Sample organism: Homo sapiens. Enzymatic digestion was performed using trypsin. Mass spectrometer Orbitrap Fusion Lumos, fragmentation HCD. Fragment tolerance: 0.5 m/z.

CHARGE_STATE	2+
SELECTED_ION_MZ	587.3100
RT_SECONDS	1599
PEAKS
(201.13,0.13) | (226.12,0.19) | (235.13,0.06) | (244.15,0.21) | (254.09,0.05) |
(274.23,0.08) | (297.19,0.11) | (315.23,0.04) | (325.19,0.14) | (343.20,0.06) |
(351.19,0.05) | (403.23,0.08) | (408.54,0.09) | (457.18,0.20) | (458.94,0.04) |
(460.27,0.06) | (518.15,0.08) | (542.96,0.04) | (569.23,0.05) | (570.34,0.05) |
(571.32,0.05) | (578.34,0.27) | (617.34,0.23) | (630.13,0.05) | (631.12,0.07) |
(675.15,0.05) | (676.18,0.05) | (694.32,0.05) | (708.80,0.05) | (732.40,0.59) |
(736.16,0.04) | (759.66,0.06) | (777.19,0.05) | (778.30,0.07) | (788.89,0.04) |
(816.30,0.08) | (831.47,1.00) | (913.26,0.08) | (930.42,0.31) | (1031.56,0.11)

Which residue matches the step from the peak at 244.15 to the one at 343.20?
Here the gap is 99.05, a match for valine (V) with its residue mass of 99.07.

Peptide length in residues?
It contains 11 residues.

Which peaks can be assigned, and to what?
ion	m/z
b3-H2O	226.12
b3	244.15
y2	274.23
a4	315.23
b4-H2O	325.19
b4	343.20
y3	403.23
y4	518.15
p-H2O^2	578.34
y5	617.34
y6	732.40
y7	831.47
y8	930.42
y9	1031.56

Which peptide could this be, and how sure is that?
AATVVDVDEVR
Estimated probability: 0.99

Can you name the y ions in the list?
y2, y3, y4, y5, y6, y7, y8 and y9.

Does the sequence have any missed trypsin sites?
Missed cleavages: none.